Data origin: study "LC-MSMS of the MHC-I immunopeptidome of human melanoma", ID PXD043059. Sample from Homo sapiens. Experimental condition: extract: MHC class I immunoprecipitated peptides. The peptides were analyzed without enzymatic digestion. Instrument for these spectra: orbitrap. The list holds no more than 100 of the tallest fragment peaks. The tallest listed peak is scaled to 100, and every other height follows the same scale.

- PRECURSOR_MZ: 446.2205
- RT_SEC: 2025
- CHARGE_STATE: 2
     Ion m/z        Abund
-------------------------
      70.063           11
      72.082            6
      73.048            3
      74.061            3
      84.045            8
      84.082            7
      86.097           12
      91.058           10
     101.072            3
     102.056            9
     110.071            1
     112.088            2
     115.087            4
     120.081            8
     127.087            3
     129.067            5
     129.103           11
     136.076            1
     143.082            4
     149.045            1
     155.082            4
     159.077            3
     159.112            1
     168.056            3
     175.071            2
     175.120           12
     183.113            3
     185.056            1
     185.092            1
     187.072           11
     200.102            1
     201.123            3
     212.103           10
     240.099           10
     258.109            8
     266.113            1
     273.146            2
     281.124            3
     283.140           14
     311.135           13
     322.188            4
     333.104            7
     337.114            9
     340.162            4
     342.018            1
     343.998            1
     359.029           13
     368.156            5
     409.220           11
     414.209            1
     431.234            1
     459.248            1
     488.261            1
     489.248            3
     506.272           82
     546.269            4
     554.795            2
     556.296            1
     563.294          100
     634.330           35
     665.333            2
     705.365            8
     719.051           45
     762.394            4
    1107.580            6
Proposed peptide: EGAAGPSFR
Estimated confidence: 99%
Elemental formula: C38H58N12O13
Calculated mass: 890.4246 Da
Error: +2.0 ppm
Share of listed intensity explained: 67%
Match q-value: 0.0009
Protein: Telomere length regulation protein TEL2 homolog (TELO2, Q9Y4R8)
Species: Homo sapiens
Neutral mass: 890.426 Da
Labelled peaks:
70.063,imm(P)
84.045,imm(E-H2O)
101.072,internal-GA-CO
102.056,a1
112.088,imm(R-NH3)
115.087,internal-AA-CO
120.081,imm(F)
127.087,internal-GP-CO
129.067,internal-GA
143.082,internal-AA
155.082,internal-GP
159.077,a2
175.120,y1
185.092,internal-PS
187.072,b2
200.102,internal-GAA
240.099,b3-H2O
258.109,b3
273.146,y5-H2O++
311.135,b4-H2O
322.188,y2
368.156,b5-H2O
409.220,y3
488.261,y4-H2O
489.248,y4-NH3
506.272,y4
546.269,y5-NH3
563.294,y5
634.330,y6
705.365,y7
762.394,y8